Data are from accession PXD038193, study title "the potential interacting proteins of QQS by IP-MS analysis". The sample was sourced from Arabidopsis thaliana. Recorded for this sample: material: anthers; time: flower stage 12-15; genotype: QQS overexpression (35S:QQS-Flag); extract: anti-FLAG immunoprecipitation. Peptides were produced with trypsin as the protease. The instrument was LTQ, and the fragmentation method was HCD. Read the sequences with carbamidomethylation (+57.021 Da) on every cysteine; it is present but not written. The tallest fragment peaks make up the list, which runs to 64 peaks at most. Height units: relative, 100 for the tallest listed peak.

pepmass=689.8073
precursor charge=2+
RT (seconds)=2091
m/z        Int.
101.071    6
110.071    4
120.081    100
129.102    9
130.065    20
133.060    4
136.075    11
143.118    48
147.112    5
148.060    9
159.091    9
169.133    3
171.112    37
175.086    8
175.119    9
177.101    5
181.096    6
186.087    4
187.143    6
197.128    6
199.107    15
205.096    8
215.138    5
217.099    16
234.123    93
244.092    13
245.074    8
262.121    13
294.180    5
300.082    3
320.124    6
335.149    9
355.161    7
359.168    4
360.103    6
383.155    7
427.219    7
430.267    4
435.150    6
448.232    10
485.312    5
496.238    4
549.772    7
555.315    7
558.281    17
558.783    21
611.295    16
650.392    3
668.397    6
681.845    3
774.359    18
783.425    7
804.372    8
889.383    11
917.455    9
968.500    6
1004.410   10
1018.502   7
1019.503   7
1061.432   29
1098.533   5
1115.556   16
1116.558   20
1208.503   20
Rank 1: AVFGDDYYICR
Match confidence: 99%
Lower-ranked matches: none close
Formula: C62H87N15O19S | Precursor error: -1.7 ppm | Intensity explained: 43% | Precursor neutral mass: 1377.600 Da | Residues the ladder does not order: A1-V2
Labelled peaks:
  120.081 imm(F)
  136.075 imm(Y)
  143.118 a(2)
  171.112 b(2)
  175.119 y(1)
  177.101 internal FG-CO
  205.096 internal FG
  320.124 internal FGD
  335.149 y(2)
  435.150 internal FGDD
  448.232 y(3)
  611.295 y(4)
  774.359 y(5)
  889.383 y(6)
  1004.410 y(7)
  1061.432 y(8)
  1208.503 y(9)